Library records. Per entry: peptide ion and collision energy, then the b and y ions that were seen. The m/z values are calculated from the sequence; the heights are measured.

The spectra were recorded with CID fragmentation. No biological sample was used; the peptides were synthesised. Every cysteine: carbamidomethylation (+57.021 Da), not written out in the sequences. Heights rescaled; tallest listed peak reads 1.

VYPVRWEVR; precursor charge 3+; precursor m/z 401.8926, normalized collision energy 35
175.12,0.008 = y1+
202.12,0.002 = y3++
263.14,0.138 = b2+
274.19,0.007 = y2+
295.16,0.001 = y4++
308.18,0.001 = b5++
360.19,0.002 = b3+
373.21,0.016 = y5++
403.23,0.001 = y3+
422.74,0.007 = y6++
459.26,0.001 = b4+
465.75,0.002 = b7++
471.27,1.000 = y7++
515.28,0.002 = b8++
552.80,0.016 = y8++
589.31,0.001 = y4+
615.36,0.001 = b5+
745.41,0.001 = y5+
844.48,0.001 = y6+

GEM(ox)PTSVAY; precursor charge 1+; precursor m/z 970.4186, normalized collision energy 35
334.11,0.038 = b3+
352.19,0.002 = y3+
431.16,0.004 = b4+
439.22,0.012 = y4+
532.21,0.067 = b5+
540.27,0.003 = y5+
619.24,0.110 = b6+
637.32,0.361 = y6+
718.31,1.000 = b7+
784.35,0.117 = y7+
789.34,0.644 = b8+

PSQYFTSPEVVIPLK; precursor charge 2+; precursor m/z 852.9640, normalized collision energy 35
260.20,0.028 = y2+
313.15,0.129 = b3+
357.25,0.778 = y3+
399.26,0.015 = y7++
470.33,0.222 = y4+
476.21,0.245 = b4+
491.30,0.024 = y9++
569.40,0.111 = y5+
615.36,0.048 = y11++
623.28,0.326 = b5+
668.47,0.091 = y6+
724.33,0.271 = b6+
797.51,0.154 = y7+
804.44,0.045 = y14++
811.36,0.220 = b7+
894.57,0.890 = y8+
908.41,0.019 = b8+
981.60,0.822 = y9+
1037.46,0.074 = b9+
1082.65,1.000 = y10+
1136.53,0.109 = b10+
1229.71,0.814 = y11+
1235.59,0.328 = b11+
1348.68,0.859 = b12+
1392.78,0.398 = y12+
1445.73,0.039 = b13+
1520.84,0.018 = y13+
1558.82,0.116 = b14+
1607.87,0.016 = y14+

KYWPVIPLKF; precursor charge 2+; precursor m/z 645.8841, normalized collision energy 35
292.17,0.060 = b2+
294.18,0.121 = y2+
309.20,0.001 = y5++
337.69,0.002 = b5++
394.23,0.004 = b6++
407.27,0.032 = y3+
442.76,0.021 = b7++
478.24,0.242 = b3+
499.30,0.008 = b8++
500.30,0.022 = y8++
504.32,0.554 = y4+
575.30,0.013 = b4+
581.84,0.013 = y9++
617.40,0.101 = y5+
674.37,0.086 = b5+
716.47,0.021 = y6+
787.45,1.000 = b6+
813.52,0.544 = y7+
884.50,0.044 = b7+
997.59,0.520 = b8+
999.60,0.336 = y8+
1125.68,0.044 = b9+
1162.67,0.315 = y9+

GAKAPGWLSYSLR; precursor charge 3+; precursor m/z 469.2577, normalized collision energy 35
129.07,0.001 = b2+
129.08,0.001 = b3++
144.61,0.001 = y2++
175.12,0.010 = y1+
188.12,0.001 = y3++
213.13,0.001 = b5++
241.64,0.001 = b6++
257.16,0.013 = b3+
269.65,0.031 = y4++
288.20,0.040 = y2+
313.17,0.147 = y5++
328.20,0.034 = b4+
334.68,0.125 = b7++
369.71,0.194 = y6++
375.24,0.206 = y3+
391.22,1.000 = b8++
434.74,0.429 = b9++
482.27,0.036 = b6+
491.26,0.001 = y8++
516.27,0.059 = b10++
538.30,0.331 = y4+
559.79,0.068 = b11++
575.31,0.008 = y10++
616.33,0.027 = b12++
625.33,0.780 = y5+
639.35,0.032 = y11++
668.35,0.236 = b7+
674.87,0.003 = y12++
738.41,0.054 = y6+
781.44,0.080 = b8+
868.47,0.013 = b9+
924.49,0.001 = y7+
981.52,0.001 = y8+
1031.53,0.001 = b10+